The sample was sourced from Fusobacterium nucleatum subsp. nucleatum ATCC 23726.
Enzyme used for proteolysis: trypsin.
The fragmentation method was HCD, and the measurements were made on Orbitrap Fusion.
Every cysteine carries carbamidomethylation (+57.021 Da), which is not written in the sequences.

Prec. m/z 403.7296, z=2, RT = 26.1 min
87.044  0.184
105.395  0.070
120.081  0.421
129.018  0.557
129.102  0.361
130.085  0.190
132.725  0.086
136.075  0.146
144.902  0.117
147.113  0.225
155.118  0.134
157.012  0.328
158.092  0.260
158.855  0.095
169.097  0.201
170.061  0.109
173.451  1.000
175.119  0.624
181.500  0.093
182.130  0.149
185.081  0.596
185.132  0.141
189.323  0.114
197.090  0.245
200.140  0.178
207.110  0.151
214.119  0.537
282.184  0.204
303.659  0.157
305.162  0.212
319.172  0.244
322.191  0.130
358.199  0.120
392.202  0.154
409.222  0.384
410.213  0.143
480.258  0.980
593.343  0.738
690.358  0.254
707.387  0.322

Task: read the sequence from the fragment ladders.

The neutral mass is 805.445 Da for the 2+ precursor at m/z 403.7296.

y series, C-terminal residue first, counted from water plus a proton (19.018):
y1 175.119: +156.101 = R
y2 322.191: +147.072 = F
y3 409.222: +87.031 = S
y4 480.258: +71.036 = A
y5 593.343: +113.085 = L/I
y6 707.387: +114.044 = N
From the last y ion to the whole peptide (MH+): 99.06 = V

The matched peptide reads VNIASFR and has a calculated mass of 805.445 Da. Caveat: nothing in these steps tells L from I.

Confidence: confident, 99%
Peak annotations: 120.081 Imm-F, 158.092 y1-NH3+, 175.119 y1+, 214.119 b2+, 305.162 y2-NH3+, 322.191 y2+, 409.222 y3+, 480.258 y4+, 593.343 y5+, 690.358 y6-NH3+, 707.387 y6+